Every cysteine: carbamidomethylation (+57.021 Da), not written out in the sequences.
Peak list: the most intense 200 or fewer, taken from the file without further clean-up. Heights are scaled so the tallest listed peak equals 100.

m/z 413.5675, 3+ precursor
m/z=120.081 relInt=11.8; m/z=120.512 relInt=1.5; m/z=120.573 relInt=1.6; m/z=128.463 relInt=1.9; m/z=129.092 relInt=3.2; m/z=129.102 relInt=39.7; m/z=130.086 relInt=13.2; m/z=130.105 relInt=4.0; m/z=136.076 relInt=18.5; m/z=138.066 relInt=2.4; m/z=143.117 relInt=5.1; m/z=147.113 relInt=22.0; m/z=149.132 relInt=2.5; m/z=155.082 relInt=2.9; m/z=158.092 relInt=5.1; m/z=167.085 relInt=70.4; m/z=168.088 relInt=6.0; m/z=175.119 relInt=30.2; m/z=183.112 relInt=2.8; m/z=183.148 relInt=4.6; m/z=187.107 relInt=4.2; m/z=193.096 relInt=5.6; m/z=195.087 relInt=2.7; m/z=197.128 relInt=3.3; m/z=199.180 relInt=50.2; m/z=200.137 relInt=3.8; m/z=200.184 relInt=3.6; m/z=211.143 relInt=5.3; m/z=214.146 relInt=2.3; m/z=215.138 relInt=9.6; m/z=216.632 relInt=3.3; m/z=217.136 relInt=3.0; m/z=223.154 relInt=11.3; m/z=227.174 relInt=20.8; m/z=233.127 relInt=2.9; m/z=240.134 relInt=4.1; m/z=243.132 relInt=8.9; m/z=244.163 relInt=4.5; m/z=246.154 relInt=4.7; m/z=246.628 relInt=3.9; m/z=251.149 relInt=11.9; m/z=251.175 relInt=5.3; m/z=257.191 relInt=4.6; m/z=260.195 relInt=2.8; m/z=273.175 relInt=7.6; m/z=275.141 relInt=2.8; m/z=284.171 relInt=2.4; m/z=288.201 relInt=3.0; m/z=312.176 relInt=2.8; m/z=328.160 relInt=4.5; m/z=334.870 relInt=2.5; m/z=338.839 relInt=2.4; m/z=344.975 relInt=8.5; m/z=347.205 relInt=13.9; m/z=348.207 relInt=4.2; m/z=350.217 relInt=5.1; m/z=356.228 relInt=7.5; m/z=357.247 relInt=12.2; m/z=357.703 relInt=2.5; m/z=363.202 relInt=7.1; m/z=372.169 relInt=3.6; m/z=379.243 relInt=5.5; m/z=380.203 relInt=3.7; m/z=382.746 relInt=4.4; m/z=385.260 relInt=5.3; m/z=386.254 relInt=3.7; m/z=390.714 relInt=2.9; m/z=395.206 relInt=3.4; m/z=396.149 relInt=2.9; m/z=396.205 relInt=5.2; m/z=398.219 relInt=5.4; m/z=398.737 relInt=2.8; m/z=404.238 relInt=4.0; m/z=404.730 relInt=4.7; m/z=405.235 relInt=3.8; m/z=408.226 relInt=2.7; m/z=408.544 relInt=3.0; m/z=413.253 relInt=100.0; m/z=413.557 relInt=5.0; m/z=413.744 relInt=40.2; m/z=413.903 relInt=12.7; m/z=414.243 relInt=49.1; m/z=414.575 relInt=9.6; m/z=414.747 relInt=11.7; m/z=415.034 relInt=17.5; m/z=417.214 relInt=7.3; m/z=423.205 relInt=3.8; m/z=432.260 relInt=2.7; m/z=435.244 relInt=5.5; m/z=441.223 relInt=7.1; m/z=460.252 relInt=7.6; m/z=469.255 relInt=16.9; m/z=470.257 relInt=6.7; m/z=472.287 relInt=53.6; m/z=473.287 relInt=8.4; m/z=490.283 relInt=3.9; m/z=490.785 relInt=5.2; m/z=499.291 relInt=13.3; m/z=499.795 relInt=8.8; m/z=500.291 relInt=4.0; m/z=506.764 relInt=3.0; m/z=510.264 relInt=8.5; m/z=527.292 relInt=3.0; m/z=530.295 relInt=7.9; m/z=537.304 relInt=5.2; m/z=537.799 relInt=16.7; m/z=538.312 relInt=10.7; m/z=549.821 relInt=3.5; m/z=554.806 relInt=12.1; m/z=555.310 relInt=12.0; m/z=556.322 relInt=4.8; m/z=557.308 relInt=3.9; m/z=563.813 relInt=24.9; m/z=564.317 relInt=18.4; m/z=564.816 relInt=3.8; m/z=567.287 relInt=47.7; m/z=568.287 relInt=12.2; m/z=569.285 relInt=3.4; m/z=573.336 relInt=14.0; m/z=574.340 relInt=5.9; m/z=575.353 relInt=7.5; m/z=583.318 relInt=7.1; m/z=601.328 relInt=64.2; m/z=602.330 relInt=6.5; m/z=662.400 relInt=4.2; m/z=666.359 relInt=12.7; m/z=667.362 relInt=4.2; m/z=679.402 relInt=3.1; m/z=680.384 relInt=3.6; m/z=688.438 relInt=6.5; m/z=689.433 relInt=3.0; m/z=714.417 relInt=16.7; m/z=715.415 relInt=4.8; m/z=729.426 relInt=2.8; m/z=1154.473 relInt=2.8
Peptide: AKYPIVGYTAR, 0.99
Modified residues: none | Chemical formula: C58H91N15O15 | Calculated monoisotopic mass: 1237.6819 Da | Matched intensity: 16% | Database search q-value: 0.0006 | Source protein: Neudesin (NENF, Q9UMX5) | Protein positions: 135-145 | Order not fixed by the main ion series: A1-K2
Marked peaks: 136.076 -> imm(Y), 158.092 -> y1-NH3, 175.119 -> y1, 183.112 -> b2-NH3, 200.137 -> b2, 246.154 -> y2, 246.628 -> y4-H2O(2+), 275.141 -> y5-H2O(2+), 347.205 -> y3, 348.207 -> y3 isotope, 363.202 -> b3, 432.260 -> a4, 460.252 -> b4, 510.264 -> y4, 567.287 -> y5, 568.287 -> y5 isotope, 569.285 -> y5 2nd isotope, 573.336 -> b5, 574.340 -> b5 isotope, 666.359 -> y6, 667.362 -> y6 isotope, 729.426 -> b7

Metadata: In terms of species, the sample is from Homo sapiens. Protease for the digest: trypsin. For these measurements the instrument was Orbitrap Fusion Lumos and fragmentation was done by HCD.